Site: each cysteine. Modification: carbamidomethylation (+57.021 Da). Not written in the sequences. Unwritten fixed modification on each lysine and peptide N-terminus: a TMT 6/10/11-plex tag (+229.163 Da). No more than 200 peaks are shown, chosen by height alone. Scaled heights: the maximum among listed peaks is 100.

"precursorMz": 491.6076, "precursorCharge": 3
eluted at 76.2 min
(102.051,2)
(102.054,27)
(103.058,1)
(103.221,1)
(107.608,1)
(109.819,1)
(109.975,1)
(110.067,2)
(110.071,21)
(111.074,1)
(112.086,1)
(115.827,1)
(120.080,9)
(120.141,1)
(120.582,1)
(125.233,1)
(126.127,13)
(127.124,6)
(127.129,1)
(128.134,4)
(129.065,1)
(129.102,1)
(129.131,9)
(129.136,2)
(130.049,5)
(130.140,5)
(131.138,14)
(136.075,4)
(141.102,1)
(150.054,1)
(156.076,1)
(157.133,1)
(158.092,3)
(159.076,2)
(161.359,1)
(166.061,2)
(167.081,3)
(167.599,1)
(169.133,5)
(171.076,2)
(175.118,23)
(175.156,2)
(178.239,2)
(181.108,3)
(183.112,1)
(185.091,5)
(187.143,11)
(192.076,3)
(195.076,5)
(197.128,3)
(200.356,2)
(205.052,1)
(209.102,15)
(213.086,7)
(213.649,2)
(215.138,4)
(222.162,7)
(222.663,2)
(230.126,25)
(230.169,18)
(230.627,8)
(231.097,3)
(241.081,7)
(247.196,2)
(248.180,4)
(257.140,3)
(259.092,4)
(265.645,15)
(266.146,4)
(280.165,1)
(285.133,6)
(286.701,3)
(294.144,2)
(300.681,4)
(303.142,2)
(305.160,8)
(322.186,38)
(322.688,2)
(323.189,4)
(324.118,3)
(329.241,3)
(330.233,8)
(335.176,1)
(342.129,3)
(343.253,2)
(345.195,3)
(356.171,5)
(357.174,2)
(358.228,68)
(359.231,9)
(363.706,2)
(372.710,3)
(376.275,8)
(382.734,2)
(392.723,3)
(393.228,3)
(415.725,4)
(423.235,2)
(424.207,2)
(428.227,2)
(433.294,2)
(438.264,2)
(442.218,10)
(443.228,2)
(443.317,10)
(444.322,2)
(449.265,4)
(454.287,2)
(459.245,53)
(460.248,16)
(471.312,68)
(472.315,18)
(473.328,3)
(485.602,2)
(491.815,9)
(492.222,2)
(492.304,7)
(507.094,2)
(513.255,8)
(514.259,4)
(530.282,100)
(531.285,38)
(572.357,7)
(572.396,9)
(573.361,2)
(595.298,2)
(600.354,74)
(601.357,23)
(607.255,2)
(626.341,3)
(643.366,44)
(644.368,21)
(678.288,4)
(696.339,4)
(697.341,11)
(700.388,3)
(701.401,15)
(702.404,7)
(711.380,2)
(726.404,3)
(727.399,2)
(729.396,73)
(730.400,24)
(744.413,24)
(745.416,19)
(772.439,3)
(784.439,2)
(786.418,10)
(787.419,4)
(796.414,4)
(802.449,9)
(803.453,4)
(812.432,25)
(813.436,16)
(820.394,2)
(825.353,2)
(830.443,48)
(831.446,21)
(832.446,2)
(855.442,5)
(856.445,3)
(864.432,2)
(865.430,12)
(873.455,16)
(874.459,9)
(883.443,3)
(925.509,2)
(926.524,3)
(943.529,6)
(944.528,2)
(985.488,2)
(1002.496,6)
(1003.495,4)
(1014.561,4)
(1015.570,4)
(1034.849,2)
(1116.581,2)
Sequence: QIEETLAHFR (99%)
Modifications: only the fixed ones; Calculated mass: 1471.7986 Da; Explained intensity: 83%; Cleavages seen: 9 of 9; Protein match: hexokinase (HK1, A0ABI7Y7U3); Species: Felis catus
Fragment ions:
y4: 530.282
b3: 600.354
b4: 729.396
b1: 358.228
b2: 471.312
y3: 459.245
b5: 830.443
y5: 643.366
y2: 322.186
y4 M+1: 531.285
imm. E: 102.054
b5-H2O: 812.432
y3(2+): 230.126
b4 M+1: 730.400
y6: 744.413
y1: 175.118
b3 M+1: 601.357
imm. H: 110.071
y5 M+1: 644.368
b5 M+1: 831.446
y6 M+1: 745.416
b2 M+1: 472.315
cleaved tag: 230.169
b5-H2O M+1: 813.436
y7: 873.455
y3 M+1: 460.248
a4: 701.401
y4(2+): 265.645
internal AH: 209.102
tag reporter: 131.138
tag reporter: 126.127
internal TL-CO: 187.143
y3-NH3: 442.218
a2: 443.317
imm. F: 120.080
a5: 802.449
b1 M+1: 359.231
tag reporter: 129.131
y7 M+1: 874.459
y4-NH3: 513.255
a1: 330.233
y3(2+) M+1: 230.627
y2-NH3: 305.160
internal ET-H2O: 213.086
internal EE-H2O: 241.081
a4 M+1: 702.404
a3: 572.357
y8: 1002.496
b6: 943.529
internal HF: 285.133
tag reporter: 127.124
internal AHF: 356.171
y7-H2O: 855.442
tag reporter: 130.140
tag reporter: 128.134
y4(2+) M+1: 266.146
internal TL: 215.138
internal EE: 259.092
y2 M+1: 323.189
b7: 1014.561
y8 M+1: 1003.495
a5 M+1: 803.453
b7 M+1: 1015.570
y4-NH3 M+1: 514.259
y5-NH3: 626.341
internal AH-CO: 181.108
y1-NH3: 158.092
internal HF-CO: 257.140
y7-H2O M+1: 856.445
y6(2+): 372.710
internal ET: 231.097
internal TL-H2O: 197.128
y6-H2O: 726.404
y7-H2O(2+): 428.227
b6 M+1: 944.528
b6-H2O: 925.509
b4-H2O: 711.380
precursor-H2O(3+): 485.602
b5 M+2: 832.446
internal TLAH: 423.235
tag reporter: 129.136
b2-NH3: 454.287
a3 M+1: 573.361
a2 M+1: 444.322
y6-H2O(2+): 363.706
internal AHF M+1: 357.174
imm. E M+1: 103.058
imm. H M+1: 111.074
imm. R-NH3: 112.086
tag reporter: 127.129

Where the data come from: Sample species: Felis catus. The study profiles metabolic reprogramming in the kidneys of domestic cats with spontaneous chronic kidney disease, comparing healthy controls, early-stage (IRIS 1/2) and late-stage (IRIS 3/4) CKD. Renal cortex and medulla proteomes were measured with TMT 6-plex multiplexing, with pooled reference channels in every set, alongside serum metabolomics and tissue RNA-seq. Sample details: material: kidney cortex. Protease for the digest: trypsin. MS/MS acquired on Orbitrap Fusion Lumos.